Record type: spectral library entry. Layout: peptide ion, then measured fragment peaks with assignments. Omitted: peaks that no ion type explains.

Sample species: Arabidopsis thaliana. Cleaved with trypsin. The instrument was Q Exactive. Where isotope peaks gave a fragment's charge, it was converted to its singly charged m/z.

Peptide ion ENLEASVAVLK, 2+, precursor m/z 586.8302
147.112 5 y1
226.081 26 b2-18
243.132 4 int(LE)
244.091 27 b2
260.195 17 y2
314.169 5 int(LEA)
329.179 11 a3
339.164 13 b3-18
359.262 9 y3
430.300 9 y4
468.205 7 b4-18
529.373 4 y5
616.399 46 y6
687.434 100 y7
798.466 9 y8-18
816.477 56 y8
929.561 36 y9
Confidence: 0.99

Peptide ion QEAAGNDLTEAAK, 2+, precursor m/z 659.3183
129.102 11 y1-18
218.150 12 y2
230.113 14 a2
240.097 11 b2-18
241.082 17 b2-17
258.107 28 b2
289.185 15 y3
311.134 17 b3-18
312.118 57 b3-17
329.144 14 b3
383.155 17 b4-17
519.278 17 y5
632.356 40 y6
747.385 12 y7
918.450 100 y9
989.485 43 y10
1060.520 39 y11
Confidence: 0.99

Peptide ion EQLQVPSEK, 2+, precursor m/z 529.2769
129.102 10 y1-18
147.112 7 y1
240.096 29 b2-18
242.149 10 int(QL)
258.108 4 b2
276.154 5 y2
314.132 5 int(PSE)
325.183 6 int(QVP)
353.179 16 b3-18
442.226 6 y4-18
460.238 100 y4
481.238 13 b4-18
559.306 21 y5
687.359 9 y6
800.445 29 y7
Confidence: 0.90